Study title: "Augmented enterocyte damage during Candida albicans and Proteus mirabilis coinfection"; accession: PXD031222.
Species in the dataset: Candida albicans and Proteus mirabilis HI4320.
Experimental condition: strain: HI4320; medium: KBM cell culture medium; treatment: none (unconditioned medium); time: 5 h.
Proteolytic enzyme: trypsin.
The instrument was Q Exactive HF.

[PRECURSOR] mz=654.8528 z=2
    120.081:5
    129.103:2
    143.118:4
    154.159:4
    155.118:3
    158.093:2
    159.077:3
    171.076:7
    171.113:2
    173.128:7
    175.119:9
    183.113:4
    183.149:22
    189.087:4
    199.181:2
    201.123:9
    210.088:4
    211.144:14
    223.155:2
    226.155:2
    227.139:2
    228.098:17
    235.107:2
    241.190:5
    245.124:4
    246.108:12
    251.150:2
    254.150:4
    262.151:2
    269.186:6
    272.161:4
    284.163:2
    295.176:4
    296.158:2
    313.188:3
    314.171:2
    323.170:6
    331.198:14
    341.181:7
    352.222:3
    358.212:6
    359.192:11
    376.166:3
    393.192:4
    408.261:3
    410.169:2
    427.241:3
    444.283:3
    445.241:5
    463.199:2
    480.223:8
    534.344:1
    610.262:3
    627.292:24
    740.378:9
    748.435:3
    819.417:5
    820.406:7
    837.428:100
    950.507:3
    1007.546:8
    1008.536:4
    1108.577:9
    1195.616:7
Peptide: ISTGLPIFSMSR
Confidence: 99%
Modifications: none; Mass error: +0.2 ppm; Share of listed intensity explained: 81%; Bond coverage: 10 of 11; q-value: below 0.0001; Protein match: Pyruvate kinase (pykA, B4EVU2); Location: 398-409; Protein's organism: Proteus mirabilis; Measured neutral mass: 1307.691 Da
Explained peaks:
    120.081:5 imm F
    129.103:2 ?
    143.118:4 internal-GL-CO
    154.159:4 ?
    155.118:3 ?
    158.093:2 y1-NH3
    159.077:3 internal-TG
    171.076:7 internal-ST-H2O
    171.113:2 internal-GL
    173.128:7 a2
    175.119:9 y1
    183.113:4 b2-H2O
    183.149:22 internal-LP-CO
    189.087:4 internal-ST
    199.181:2 ?
    201.123:9 b2
    210.088:4 ?
    211.144:14 internal-LP
    223.155:2 ?
    226.155:2 ?
    227.139:2 ?
    228.098:17 internal-STG-H2O
    235.107:2 internal-FS
    241.190:5 ?
    245.124:4 y2-NH3
    246.108:12 internal-STG
    251.150:2 ?
    254.150:4 internal-TGL-H2O
    262.151:2 y2
    269.186:6 ?
    272.161:4 internal-TGL
    284.163:2 b3-H2O
    295.176:4 ?
    296.158:2 ?
    313.188:3 ?
    314.171:2 ?
    323.170:6 ?
    331.198:14 a4
    341.181:7 b4-H2O
    352.222:3 ?
    358.212:6 internal-PIF
    359.192:11 b4
    376.166:3 y3-NH3
    393.192:4 y3
    408.261:3 ?
    410.169:2 ?
    427.241:3 ?
    444.283:3 ?
    445.241:5 ?
    463.199:2 y4-NH3
    480.223:8 y4
    534.344:1 ?
    610.262:3 y5-NH3
    627.292:24 y5
    740.378:9 y6
    748.435:3 ?
    819.417:5 y7-H2O
    820.406:7 y7-NH3
    837.428:100 y7
    950.507:3 y8
    1007.546:8 ?
    1008.536:4 ?
    1108.577:9 y10
    1195.616:7 y11